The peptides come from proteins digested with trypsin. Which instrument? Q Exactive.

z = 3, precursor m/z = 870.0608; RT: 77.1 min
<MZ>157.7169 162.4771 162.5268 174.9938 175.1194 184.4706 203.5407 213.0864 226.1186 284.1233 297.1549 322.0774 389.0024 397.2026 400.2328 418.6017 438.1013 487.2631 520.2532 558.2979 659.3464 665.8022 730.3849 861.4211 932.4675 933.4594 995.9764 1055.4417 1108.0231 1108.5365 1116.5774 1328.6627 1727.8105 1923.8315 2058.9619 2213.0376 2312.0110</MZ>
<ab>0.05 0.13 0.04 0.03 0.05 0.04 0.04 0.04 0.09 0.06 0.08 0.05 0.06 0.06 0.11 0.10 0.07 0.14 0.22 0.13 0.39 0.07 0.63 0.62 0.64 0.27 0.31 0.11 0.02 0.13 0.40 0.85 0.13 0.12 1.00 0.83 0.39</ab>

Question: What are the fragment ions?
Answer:
- y1, 175.1194
- y3, 400.2328
- y4, 487.2631
- y5, 558.2979
- y6, 659.3464
- y7, 730.3849
- y8, 861.4211
- y9, 932.4675
- y11, 1116.5774
- y13, 1328.6627
- y18^2+, 995.9764
- y21, 2312.0110
- b3, 297.1549
- b6-H3PO4, 520.2532
- internal-PD, 213.0864
- internal-PQ, 226.1186
- internal-PDA, 284.1233
- internal-PGS(ph), 322.0774

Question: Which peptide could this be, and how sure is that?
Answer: {"APQPGS(ph)PNYC(cam)KPDALAMATASPQR": "98%"}

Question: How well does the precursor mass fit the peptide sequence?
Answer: Calc. m/z 870.0610, error -0.2 ppm.

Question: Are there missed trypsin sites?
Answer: There are none.

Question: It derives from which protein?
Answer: Potassium voltage-gated channel subfamily C member 1-like isoform X1 (LOC113042101, A0A6P6J802, Carassius auratus), residues 538 to 561; it is shared, with other genes numbering 4.

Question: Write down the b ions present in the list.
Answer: b3.